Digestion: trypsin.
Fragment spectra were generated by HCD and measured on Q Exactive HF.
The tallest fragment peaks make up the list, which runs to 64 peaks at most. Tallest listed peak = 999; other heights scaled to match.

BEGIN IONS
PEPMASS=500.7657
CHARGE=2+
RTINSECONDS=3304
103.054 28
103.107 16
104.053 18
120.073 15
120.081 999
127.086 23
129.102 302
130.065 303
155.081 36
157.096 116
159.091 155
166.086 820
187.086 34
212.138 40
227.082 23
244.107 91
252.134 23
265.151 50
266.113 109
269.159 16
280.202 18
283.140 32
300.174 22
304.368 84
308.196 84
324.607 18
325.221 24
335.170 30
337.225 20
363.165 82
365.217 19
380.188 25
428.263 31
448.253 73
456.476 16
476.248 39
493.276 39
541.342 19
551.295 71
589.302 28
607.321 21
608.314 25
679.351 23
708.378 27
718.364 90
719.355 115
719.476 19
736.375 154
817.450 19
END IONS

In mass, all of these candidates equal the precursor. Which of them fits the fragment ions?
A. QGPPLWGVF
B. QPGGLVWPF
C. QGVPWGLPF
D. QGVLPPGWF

Select A (QGPPLWGVF).

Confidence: 99%
Labelled peaks:
- y1 +F, 166.086
- y2 +V, 265.151
- b3 +QGP, 283.140
- b4 +P, 380.188
- b5 +L, 493.276
- b6 +W, 679.351
- b7 +G, 736.375
- b3-NH3, 266.113
- b4-NH3, 363.165
- b5-NH3, 476.248
- b7-H2O, 718.364
- b7-NH3, 719.355
- a7, 708.378
- int GP-CO, 127.086
- int GV-CO, 129.102
- int GP, 155.081
- int GV, 157.096
- int WG, 244.107
- int GPP, 252.134
- int PPL, 308.196
- int GPPL, 365.217
- int PPLWG, 551.295
- imm F, 120.081
- imm W, 159.091